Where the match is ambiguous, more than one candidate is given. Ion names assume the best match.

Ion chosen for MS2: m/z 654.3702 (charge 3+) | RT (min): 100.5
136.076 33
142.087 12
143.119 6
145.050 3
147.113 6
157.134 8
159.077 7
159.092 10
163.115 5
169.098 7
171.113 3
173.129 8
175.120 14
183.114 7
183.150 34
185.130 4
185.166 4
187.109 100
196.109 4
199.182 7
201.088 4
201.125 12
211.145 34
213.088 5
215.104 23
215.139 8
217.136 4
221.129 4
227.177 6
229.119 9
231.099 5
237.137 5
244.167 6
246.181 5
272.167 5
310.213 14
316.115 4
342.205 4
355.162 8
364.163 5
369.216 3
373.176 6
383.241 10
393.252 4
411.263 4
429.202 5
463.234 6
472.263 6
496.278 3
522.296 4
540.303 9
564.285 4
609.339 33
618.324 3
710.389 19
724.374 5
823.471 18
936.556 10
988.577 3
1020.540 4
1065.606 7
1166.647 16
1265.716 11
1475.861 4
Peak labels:
y1 +K: 147.113
y2 +V: 246.181
y3 +H: 383.241
y5 +PE: 609.339
y6 +T: 710.389
y7 +L: 823.471
y8 +I: 936.556
y9 +E: 1065.606
y10 +T: 1166.647
y11 +V: 1265.716
y13 +PI: 1475.861
b2 +DV: 215.104
b4 +TG: 373.176
b4-H2O: 355.162
a2: 187.109
int GL-CO: 143.119
int TG: 159.077
int GL: 171.113
int VT-CO: 173.129
int VT-H2O: 183.114
int LP-CO: 183.150
int IL-CO: 199.182
int VT: 201.125
int LP: 211.145
int TE-H2O: 213.088
int LT: 215.139
int IL: 227.177
int TE: 231.099
int HV: 237.137
int PIV: 310.213
int PEH: 364.163
int TGLP: 369.216
int PIVT: 411.263
int PEHV: 463.234
int PIVTE: 540.303
Top hit: DVTGLPIVTEILTPEHVK
Confidence in the match: 0.99
Molecular formula: C89H149N21O28
Precursor mass error: +0.3 ppm
Matched intensity: 72%
Bond coverage: 13 of 17
Source protein: Phospho-2-dehydro-3-deoxyheptonate aldolase (aroA, Q1Q3V0)
Position in protein: 156-173
Taxon: Kuenenia stuttgartiensis
Measured neutral mass: 1960.089 Da
Stretches of unproven order: D1-V2, T3-G4, P6-I7, P14-E15

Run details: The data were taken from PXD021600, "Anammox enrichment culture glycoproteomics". Organisms in this study: Candidatus Kuenenia stuttgartensis and Candidatus Brocadia sapporoensis. Experimental condition: material: enrichment culture biomass. Proteins were subjected to digestion with trypsin. Instrument: Q Exactive; fragmentation: HCD.